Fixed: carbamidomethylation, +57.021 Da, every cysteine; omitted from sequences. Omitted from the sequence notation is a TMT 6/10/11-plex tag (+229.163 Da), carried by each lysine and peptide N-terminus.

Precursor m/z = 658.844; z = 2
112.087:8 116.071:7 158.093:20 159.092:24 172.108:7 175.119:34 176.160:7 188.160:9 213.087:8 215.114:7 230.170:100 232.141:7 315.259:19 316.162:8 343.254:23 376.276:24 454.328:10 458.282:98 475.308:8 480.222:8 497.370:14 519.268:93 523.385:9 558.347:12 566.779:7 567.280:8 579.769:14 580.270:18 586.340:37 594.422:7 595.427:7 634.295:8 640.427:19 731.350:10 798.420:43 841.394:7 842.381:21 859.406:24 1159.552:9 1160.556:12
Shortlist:
1. LDQPDWTGR, secure, 99%
Mods: only the fixed ones | Calculated mass: 1315.6724 Da | Explained intensity: 75% | Bonds covered: 7 of 8 | Measured neutral mass: 1315.673 Da | Stretches of unproven order: W6-T7
Labelled peaks:
mz,ion
112.087,imm(R-17)
158.093,y1-17
159.092,imm(W)
175.119,y1
213.087,int(PD)
215.114,y2-17
230.170,tag ion
232.141,y2
315.259,a1
316.162,y3-17
343.254,b1
458.282,b2
519.268,y4
558.347,a3
586.340,b3
634.295,y5
731.350,y6
798.420,b5
841.394,y7-18
842.381,y7-17
859.406,y7

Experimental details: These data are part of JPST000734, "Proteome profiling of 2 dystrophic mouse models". Sample origin: Mus musculus. The sample: strain: C57BL/6 background; material: tibialis anterior muscle; health: mixed: healthy and Duchenne muscular dystrophy models; time: 16 weeks of age; multiplexed genotypes: wild type, mdx, mdx52 (3 mice each); fraction: IEF fraction 19. The digestion used trypsin. Peptides were fragmented with HCD and the spectra were recorded on Q Exactive.